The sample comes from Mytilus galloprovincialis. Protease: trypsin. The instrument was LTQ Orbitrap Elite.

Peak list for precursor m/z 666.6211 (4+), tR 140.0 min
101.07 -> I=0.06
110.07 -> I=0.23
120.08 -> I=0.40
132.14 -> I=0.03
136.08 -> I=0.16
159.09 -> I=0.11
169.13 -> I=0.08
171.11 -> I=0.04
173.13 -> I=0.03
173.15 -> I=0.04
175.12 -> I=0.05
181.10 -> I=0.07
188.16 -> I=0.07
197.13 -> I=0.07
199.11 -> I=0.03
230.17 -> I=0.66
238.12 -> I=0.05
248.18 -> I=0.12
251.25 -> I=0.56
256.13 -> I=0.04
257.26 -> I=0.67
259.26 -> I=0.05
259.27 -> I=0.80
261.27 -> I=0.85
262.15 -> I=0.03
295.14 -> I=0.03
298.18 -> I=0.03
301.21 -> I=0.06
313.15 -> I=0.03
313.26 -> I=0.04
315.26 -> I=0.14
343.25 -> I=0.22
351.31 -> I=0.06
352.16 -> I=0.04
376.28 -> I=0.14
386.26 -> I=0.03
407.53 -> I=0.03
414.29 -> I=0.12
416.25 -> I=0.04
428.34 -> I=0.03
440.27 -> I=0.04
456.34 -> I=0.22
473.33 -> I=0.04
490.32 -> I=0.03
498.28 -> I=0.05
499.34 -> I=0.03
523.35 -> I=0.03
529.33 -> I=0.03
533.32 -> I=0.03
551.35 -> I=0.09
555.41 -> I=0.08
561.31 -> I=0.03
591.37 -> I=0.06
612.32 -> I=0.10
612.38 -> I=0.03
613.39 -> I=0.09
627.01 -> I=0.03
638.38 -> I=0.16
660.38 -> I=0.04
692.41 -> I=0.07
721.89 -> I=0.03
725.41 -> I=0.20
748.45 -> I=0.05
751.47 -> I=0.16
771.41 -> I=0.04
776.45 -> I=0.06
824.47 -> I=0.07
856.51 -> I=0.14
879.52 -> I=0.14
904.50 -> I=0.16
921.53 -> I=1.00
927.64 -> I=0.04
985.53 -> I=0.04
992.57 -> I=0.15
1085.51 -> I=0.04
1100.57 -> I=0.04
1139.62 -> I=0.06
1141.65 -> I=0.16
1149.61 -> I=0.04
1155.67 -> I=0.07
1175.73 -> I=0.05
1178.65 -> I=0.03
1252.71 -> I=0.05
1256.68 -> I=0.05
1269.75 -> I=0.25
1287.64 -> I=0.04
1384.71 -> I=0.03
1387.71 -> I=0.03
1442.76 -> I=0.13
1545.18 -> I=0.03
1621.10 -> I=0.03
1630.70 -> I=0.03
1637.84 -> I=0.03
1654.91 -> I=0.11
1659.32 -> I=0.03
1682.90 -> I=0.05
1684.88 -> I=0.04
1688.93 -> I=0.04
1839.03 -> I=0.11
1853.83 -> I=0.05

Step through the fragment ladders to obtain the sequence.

The precursor m/z of 666.6211 at charge 4+ translates to a neutral mass of 2662.455 Da.

y ladder from the C-terminus, baseline water + proton = 19.018:
y1 175.12: +156.10 = R
y2 262.15: +87.03 = S
y4 498.28: +236.13 = a gap that may be H + V (this step gives no order)
y5 612.32: +114.04 = N
y6 725.41: +113.09 = L/I
y7 824.47: +99.06 = V
y8 921.53: +97.06 = P
y9 992.57: +71.04 = A
y10 1139.62: +147.05 = F
MH+ - last y ion: 1523.84 = residues not identified by this step

b ions: N-terminus first, starting mass one proton (1.007):
b1 301.21: +300.20 = A with the terminal +229.16
b2 414.29: +113.08 = L/I
b3 551.35: +137.06 = H
b4 638.38: +87.03 = S
b5 751.47: +113.09 = L/I
b6 879.52: +128.05 = Q
b8 1155.67: +276.15 = a gap that may be L/I + Y (this step gives no order)

b 1155.67 plus y 1139.62 differs from the neutral mass plus two protons by 369.18 = residues not identified by this step

What the steps support is [TMT6plex]-ALHSLQ[276.15 Da][369.18 Da]FAPVLN[236.13 Da]SR; they leave the rest open. I and L are not distinguished.

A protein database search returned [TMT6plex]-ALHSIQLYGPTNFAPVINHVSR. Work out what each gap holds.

LY weighs 276.147, for the gap of 276.15.
GPTN weighs 369.165, for the gap of 369.18.
HV weighs 236.127, for the gap of 236.13.
Total: 2662.455 Da calculated, 2662.455 Da from the precursor.

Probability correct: 0.99
Fragment matches: 175.12 = y1, 262.15 = y2, 498.28 = y4, 612.32 = y5, 725.41 = y6, 824.47 = y7, 921.53 = y8, 992.57 = y9, 1139.62 = y10, 301.21 = b1, 414.29 = b2, 551.35 = b3, 638.38 = b4, 751.47 = b5, 879.52 = b6, 440.27 = b6++, 1155.67 = b8, 904.50 = y8-NH3, 561.31 = y10-H2O++, 523.35 = a3, 238.12 = internal-GPT-H2O, 256.13 = internal-GPT, 295.14 = internal-PTN-H2O, 313.15 = internal-PTN, 660.38 = internal-PVINHV, 101.07 = imm. Q, 110.07 = imm. H, 120.08 = imm. F, 136.08 = imm. Y, 230.17 = cleaved tag
Probable second peptide in the scan: [TMT6plex]-VGINYQPPTVVPGGDLAK[TMT6plex]VQR/4 at m/z 667.39, with 386.26 = b2, 499.34 = b3, 613.39 = b4, 776.45 = b5, 1269.75 = y10